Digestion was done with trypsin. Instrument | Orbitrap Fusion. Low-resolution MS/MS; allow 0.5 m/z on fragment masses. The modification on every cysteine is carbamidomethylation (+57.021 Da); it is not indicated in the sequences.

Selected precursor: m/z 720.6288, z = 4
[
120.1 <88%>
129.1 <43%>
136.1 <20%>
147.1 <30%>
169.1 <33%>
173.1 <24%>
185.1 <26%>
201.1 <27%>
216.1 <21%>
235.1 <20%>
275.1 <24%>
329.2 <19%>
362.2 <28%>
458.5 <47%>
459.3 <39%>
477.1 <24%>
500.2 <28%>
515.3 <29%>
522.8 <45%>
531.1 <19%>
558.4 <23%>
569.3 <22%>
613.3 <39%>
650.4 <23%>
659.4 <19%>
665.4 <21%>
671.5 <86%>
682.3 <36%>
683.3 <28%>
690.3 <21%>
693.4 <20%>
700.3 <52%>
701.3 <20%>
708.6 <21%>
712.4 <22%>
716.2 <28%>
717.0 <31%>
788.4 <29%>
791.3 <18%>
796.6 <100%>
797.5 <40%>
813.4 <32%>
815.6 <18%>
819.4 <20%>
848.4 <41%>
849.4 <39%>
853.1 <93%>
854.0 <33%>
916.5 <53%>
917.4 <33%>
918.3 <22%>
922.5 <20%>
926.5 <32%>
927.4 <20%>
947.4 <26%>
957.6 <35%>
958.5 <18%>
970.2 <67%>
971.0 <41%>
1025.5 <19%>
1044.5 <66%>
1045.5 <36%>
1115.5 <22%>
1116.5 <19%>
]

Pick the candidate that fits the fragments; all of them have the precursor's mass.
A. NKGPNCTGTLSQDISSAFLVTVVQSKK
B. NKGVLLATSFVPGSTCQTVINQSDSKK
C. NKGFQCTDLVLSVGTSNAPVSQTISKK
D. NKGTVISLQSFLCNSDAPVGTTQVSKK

D, i.e. NKGTVISLQSFLCNSDAPVGTTQVSKK.

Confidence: near certain, 99%
Fragment assignments:
| m/z | ion |
|---|---|
| 120.1 | F immonium |
| 147.1 | y1+ |
| 201.1 | b4++ |
| 275.1 | y2+ |
| 362.2 | y3+ |
| 500.2 | b5+ |
| 522.8 | y10++ |
| 558.4 | y11++ |
| 613.3 | b6+ |
| 650.4 | y13-H2O++ |
| 659.4 | y13++ |
| 682.3 | b7-H2O+ |
| 690.3 | y6+ |
| 700.3 | b7+ |
| 701.3 | b7+ isotope |
| 791.3 | y7+ |
| 796.6 | y15++ |
| 813.4 | b8+ |
| 848.4 | y8+ |
| 853.1 | y16++ |
| 922.5 | y26+++ |
| 926.5 | y17++ |
| 947.4 | y9+ |
| 970.2 | y18++ |
| 1044.5 | y10+ |
| 1045.5 | y10+ isotope |
| 1115.5 | y11+ |
| 1116.5 | y11+ isotope |